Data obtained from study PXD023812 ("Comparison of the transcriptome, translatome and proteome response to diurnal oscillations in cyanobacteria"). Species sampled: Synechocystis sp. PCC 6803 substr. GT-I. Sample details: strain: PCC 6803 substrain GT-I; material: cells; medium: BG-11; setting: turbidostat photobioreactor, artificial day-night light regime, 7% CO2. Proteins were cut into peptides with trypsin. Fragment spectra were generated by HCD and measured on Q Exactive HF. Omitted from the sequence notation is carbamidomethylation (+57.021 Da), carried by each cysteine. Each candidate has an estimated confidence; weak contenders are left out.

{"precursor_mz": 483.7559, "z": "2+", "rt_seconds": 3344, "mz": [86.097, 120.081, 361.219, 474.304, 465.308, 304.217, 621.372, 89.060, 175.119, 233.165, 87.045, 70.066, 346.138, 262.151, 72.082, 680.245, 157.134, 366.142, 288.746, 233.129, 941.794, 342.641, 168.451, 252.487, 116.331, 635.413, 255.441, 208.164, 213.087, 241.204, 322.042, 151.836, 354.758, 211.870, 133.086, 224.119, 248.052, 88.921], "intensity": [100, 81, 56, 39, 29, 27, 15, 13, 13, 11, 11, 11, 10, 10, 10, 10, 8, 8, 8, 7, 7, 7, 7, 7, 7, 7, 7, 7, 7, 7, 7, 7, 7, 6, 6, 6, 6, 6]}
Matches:
  (pyro)-QYAFIVSR	very high, 99%
Modified residues: cyclisation to pyroglutamate on the N-terminus
Elemental formula: C46H67N11O12
Calculated mass: 965.4971 Da
Bond coverage: 5 of 7
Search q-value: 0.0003
Protein match: Thylakoid membrane protein slr1796 (slr1796, P72804)
Position in protein: 98-105
Organism: Synechocystis sp.
Measured neutral mass: 965.497 Da
Stretches of unproven order: Q1-A3
Annotated peaks: {"Imm-V": 72.082, "Imm-L/I": 86.097, "Imm-F": 120.081, "y1": 175.119, "y2": 262.151, "b3": 346.138, "y3": 361.219, "y4": 474.304, "y5": 621.372}